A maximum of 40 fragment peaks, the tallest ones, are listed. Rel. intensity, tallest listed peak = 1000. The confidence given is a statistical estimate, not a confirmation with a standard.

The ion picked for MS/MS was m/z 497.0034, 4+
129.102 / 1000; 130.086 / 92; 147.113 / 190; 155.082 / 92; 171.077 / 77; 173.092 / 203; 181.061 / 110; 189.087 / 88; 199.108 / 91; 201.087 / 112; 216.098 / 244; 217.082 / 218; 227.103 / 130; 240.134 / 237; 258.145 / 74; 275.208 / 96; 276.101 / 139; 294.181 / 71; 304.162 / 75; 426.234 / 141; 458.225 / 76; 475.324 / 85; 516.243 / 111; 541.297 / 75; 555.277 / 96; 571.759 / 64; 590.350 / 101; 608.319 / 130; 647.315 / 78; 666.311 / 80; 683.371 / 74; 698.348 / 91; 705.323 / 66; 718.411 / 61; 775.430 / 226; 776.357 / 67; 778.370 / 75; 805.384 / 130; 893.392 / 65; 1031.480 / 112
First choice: SQAEKPEPTNQGQDSLKK
Assignment confidence: 0.90
Modified residues: none
Elemental formula: C82H137N25O32
Theoretical neutral mass: 1983.9861 Da
Precursor mass error: -0.8 ppm
Intensity explained: 44%
Backbone bonds with an ion: 8 of 17
Precursor neutral mass: 1983.984 Da
Ion assignments:
129.102 / 1000 [y_1-H2O]; 130.086 / 92 [y_1-NH3]; 147.113 / 190 [y_1]; 155.082 / 92 [?]; 171.077 / 77 [?]; 173.092 / 203 [?]; 181.061 / 110 [?]; 189.087 / 88 [?]; 199.108 / 91 [?]; 201.087 / 112 [?]; 216.098 / 244 [b_2]; 217.082 / 218 [?]; 227.103 / 130 [?]; 240.134 / 237 [?]; 258.145 / 74 [?]; 275.208 / 96 [y_2]; 276.101 / 139 [?]; 294.181 / 71 [?]; 304.162 / 75 [?]; 426.234 / 141 [AEKP internal]; 458.225 / 76 [?]; 475.324 / 85 [y_4]; 516.243 / 111 [?]; 541.297 / 75 [?]; 555.277 / 96 [?]; 571.759 / 64 [?]; 590.350 / 101 [y_5]; 608.319 / 130 [y_11²⁺]; 647.315 / 78 [?]; 666.311 / 80 [?]; 683.371 / 74 [?]; 698.348 / 91 [?]; 705.323 / 66 [?]; 718.411 / 61 [y_6]; 775.430 / 226 [y_7]; 776.357 / 67 [?]; 778.370 / 75 [?]; 805.384 / 130 [?]; 893.392 / 65 [?]; 1031.480 / 112 [?]

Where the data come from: The sample under study is from Homo sapiens. The sample: clinical group: histologically normal; time: adult; material: testis; extract: basic reversed-phase peptide fractionation; method: basic reversed-phase fractionation, LTQ Orbitrap Elite; fraction: 10. Precursors were fragmented using HCD.